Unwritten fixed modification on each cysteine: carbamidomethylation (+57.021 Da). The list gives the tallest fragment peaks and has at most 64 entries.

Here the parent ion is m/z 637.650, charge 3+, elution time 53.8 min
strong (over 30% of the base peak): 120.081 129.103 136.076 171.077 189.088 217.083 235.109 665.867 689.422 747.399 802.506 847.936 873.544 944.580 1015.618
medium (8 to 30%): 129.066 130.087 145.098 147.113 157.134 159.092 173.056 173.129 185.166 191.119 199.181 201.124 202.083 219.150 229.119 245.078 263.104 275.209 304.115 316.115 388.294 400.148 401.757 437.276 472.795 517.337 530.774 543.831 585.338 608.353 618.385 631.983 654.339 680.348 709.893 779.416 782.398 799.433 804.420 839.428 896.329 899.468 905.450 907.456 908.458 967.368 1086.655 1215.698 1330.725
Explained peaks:
mz,ion
147.113,y1
275.209,y2
388.294,y3
517.337,y4
618.385,y5
689.422,y6
802.506,y7
401.757,y7++
873.544,y8
437.276,y8++
944.580,y9
472.795,y9++
1015.618,y10
1086.655,y11
543.831,y11++
1215.698,y12
608.353,y12++
1330.725,y13
665.867,y13++
747.399,y14++
804.420,y15++
847.936,y16++
905.450,y17++
217.083,b2
304.115,b3
896.329,b8
967.368,b9
129.103,y1-H2O
130.087,y1-NH3
839.428,y16-NH3++
400.148,b4-H2O
189.088,a2
631.983,parent-NH3+++
202.083,internal SN
245.078,internal DE
316.115,internal DEA
136.076,imm Y
Potential peptides:
* TDSNYDEAAAAIATELKK (0.99)
Formula: C81H131N21O32
Calculated mass: 1909.9269 Da
Explained intensity: 69%
Bonds covered: 17 of 17
Observed mass: 1909.928 Da
Order taken from the database: none

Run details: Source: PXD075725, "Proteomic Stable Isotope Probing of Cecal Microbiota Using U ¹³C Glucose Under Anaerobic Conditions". The peptides come from proteins digested with trypsin. Instrument: Orbitrap Fusion Lumos, HCD.